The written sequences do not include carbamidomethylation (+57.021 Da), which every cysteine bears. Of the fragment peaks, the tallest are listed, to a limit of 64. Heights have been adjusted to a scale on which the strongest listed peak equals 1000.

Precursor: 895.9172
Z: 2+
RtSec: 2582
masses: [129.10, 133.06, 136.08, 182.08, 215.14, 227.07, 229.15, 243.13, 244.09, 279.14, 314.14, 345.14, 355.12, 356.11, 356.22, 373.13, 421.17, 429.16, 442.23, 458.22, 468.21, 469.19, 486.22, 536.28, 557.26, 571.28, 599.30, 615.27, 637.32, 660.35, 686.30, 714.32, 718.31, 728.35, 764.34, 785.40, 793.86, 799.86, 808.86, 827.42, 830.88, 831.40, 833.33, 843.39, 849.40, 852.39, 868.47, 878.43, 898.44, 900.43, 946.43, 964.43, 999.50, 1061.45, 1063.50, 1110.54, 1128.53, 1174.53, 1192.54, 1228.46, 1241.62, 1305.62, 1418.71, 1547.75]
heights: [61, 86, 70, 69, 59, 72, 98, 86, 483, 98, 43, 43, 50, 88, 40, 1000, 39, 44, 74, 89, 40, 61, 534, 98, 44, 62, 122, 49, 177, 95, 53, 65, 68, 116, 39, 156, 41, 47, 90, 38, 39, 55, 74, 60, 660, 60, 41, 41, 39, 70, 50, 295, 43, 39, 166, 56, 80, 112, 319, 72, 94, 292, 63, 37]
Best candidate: DQEIIEVDPDTKEM[+15.9949]L
Est. probability: 90%
Modified residues: oxidation on M14
Chemical formula: C75H123N17O31S
Mass error: -5.2 ppm
Intensity explained: 78%
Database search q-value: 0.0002
Source protein: Small ribosomal subunit protein eS17 (RPS17, P08708)
Residues: 92-106
Taxon: Homo sapiens
Observed mass: 1789.820 Da
Interpreted peaks: y2-64 = 215.14, b2-17 = 227.07, int. EI = 243.13, b2 = 244.09, y2 = 279.14, int. PDT = 314.14, a3 = 345.14, b3-18 = 355.12, b3-17 = 356.11, int. EII = 356.22, b3 = 373.13, int. DPDT = 429.16, int. PDTK = 442.23, a4 = 458.22, b4-18 = 468.21, b4-17 = 469.19, b4 = 486.22, y4 = 536.28, b5 = 599.30, y5 = 637.32, int. PDTKEM[+15.9949] = 718.31, b6 = 728.35, y7-64 = 785.40, b7 = 827.42, y7-18 = 831.40, y7 = 849.40, y8-64 = 900.43, y8 = 964.43, y9-64 = 999.50, y9 = 1063.50, y10-18 = 1174.53, y10 = 1192.54, y11-64 = 1241.62, y11 = 1305.62, y12 = 1418.71, y13 = 1547.75

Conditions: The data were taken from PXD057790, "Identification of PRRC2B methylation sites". Material from Homo sapiens was analysed. Conditions of this sample: strain: HEK 293T; extract: chymotrypsin digest. Cleaved with chymotrypsin. Instrument: Q Exactive; fragmentation: HCD.